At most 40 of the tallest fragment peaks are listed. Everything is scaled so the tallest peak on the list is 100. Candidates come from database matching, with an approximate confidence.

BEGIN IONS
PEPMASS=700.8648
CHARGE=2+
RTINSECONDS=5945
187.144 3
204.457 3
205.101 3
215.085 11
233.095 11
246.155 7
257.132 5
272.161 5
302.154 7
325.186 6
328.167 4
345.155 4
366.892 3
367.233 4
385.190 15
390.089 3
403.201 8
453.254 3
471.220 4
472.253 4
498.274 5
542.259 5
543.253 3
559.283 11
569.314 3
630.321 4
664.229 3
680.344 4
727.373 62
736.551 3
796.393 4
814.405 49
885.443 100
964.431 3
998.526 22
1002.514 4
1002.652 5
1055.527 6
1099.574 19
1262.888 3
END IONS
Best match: GLMTIASPAPSEAR, secure
Modifications: none | Elemental formula: C59H101N17O20S | Calculated mass: 1399.7129 Da | Precursor error: +1.5 ppm | Share of listed intensity explained: 82% | Bond coverage: 8 of 13 | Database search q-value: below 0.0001 | Protein: Pyridoxal phosphate homeostasis protein (CT1814, Q8KBH3) | Location: 161-174 | Species: Chlorobaculum tepidum | Neutral mass: 1399.715 Da
Fragment ions:
246.155 y2+
559.283 y5+
630.321 y6+
727.373 y7+
814.405 y8+
885.443 y9+
998.526 y10+
1099.574 y11+
302.154 b3+
403.201 b4+
542.259 y5-NH3+
796.393 y8-H2O+
385.190 b4-H2O+
498.274 b5-H2O+
569.314 b6-H2O+
205.101 MT-CO internal
215.085 MT-H2O internal
233.095 MT internal
272.161 IAS internal

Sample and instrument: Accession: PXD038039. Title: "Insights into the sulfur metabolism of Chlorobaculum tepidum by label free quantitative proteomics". The sample analysed here came from Chlorobaculum tepidum TLS. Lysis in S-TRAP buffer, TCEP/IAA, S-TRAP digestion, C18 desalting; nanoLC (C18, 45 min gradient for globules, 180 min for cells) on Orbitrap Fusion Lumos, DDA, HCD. Sample conditions: material: whole cell lysate; time: 40 hours post incubation. Digestion protease: trypsin. Acquired with HCD fragmentation.